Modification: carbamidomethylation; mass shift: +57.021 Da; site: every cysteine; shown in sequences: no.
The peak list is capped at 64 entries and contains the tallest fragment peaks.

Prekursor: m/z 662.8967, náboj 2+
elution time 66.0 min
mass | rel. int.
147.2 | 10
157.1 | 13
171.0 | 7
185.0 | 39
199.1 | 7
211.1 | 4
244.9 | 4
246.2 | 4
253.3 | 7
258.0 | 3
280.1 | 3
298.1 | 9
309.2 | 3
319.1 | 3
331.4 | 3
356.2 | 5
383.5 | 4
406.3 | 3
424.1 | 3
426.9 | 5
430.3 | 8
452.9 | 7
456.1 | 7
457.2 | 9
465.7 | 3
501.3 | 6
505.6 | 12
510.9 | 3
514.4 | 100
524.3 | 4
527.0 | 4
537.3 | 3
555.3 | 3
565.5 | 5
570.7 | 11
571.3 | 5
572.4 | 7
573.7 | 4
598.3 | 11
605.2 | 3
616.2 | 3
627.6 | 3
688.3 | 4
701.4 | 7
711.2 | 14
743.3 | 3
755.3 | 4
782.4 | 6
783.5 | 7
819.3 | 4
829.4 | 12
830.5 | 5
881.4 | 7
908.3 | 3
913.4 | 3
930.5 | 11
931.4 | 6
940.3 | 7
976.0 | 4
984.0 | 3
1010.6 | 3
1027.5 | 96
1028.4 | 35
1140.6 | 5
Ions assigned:
147.2: y1 +K
246.2: y2 +V
430.3: y4 +IA
501.3: y5 +A
572.4: y6 +A
701.4: y7 +E
829.4: y8 +Q
930.5: y9 +T
465.7: y9++
1027.5: y10 +P
514.4: y10++
1140.6: y11 +I
570.7: y11++
185.0: b2 +LA
298.1: b3 +I
555.3: y6-NH3
913.4: y9-NH3
1010.6: y10-NH3
157.1: a2
457.2: y9-H2O++ or y9-NH3++
830.5: y8 13C
931.4: y9 13C
1028.4: y10 13C
Suggested sequence: LAIPTQEAAIAVK
Confidence: 0.99
Modified residues: none
Error: +2.0 ppm
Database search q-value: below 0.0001
Organism: Filifactor alocis
Observed mass: 1323.779 Da

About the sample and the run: Biological source: Filifactor alocis. Sample details: material: cells; medium: fastidious anaerobe agar; time: 3 days; extract: tryptic digest (PreOmics iST). The peptides result from digestion with trypsin. Acquisition details: instrument Orbitrap Fusion, fragmentation HCD. Low-resolution MS/MS; allow 0.5 m/z on fragment masses.